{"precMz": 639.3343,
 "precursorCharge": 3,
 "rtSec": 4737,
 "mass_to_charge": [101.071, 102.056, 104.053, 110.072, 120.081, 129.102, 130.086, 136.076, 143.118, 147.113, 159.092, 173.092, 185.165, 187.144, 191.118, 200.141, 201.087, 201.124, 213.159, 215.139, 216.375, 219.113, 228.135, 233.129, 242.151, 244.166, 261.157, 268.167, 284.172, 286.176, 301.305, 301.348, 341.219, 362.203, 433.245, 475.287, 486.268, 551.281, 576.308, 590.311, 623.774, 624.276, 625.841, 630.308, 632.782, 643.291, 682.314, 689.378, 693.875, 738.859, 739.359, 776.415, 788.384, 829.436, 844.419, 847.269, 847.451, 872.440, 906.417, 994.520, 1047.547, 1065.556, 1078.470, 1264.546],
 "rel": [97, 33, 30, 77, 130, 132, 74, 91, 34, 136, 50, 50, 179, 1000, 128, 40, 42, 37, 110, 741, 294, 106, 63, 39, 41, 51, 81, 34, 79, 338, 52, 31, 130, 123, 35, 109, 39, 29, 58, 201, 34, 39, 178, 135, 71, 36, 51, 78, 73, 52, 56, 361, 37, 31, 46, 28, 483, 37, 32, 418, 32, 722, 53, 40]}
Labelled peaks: 147.11 (y_1) | 284.17 (y_2) | 906.42 (y_7) | 1078.47 (y_9) | 1264.55 (y_10) | 632.78 (y_10++) | 682.31 (y_11++) | 738.86 (y_12++) | 788.38 (y_13++) | 213.16 (b_2) | 341.22 (b_3) | 693.88 (b_12++) | 129.10 (y_1-H2O) | 130.09 (y_1-NH3) | 623.77 (y_10-H2O++) | 624.28 (y_10-NH3++) | 185.17 (a_2) | 101.07 (Q immonium) | 104.05 (M immonium) | 110.07 (H immonium) | 136.08 (Y immonium) | 159.09 (W immonium) | 739.36 (y_12++ isotope)
Sequence: VLQVIVWGDYGRMDHK [99%]
Mods: none | Chemical formula: C87H134N24O23S | Precursor error: +1.9 ppm | Share of listed intensity explained: 21% | Measured neutral mass: 1914.981 Da

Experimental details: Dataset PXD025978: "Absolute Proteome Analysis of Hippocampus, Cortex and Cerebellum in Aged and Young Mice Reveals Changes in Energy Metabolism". Sample from Mus musculus. Recorded for this sample: strain: C57BL/10J; extract: SDS lysate, MED FASP LysC and trypsin digest. Digestion of the proteins employed trypsin. Fragmentation: HCD; instrument: Q Exactive HF.